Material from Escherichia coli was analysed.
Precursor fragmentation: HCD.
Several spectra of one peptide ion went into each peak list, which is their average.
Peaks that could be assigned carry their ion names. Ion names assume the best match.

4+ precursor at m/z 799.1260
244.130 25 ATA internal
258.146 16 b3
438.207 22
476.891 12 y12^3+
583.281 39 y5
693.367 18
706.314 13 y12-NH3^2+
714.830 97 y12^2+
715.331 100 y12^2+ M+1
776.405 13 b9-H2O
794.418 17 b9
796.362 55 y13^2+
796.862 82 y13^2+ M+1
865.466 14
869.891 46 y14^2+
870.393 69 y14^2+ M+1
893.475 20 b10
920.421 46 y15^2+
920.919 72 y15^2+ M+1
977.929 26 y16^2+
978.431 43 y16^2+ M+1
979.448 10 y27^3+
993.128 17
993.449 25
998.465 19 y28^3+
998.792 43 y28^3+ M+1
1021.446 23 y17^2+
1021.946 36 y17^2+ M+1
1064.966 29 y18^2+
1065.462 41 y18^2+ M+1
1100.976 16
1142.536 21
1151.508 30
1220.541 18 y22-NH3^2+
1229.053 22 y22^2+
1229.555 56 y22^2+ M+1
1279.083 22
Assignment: SIGATAHVGVTASSDTFYPGQERYDTYSGR (confidence 0.90)
Modified residues: none
Formula: C138H205N39O49
Theoretical neutral mass: 3192.4748 Da
Matched intensity: 86%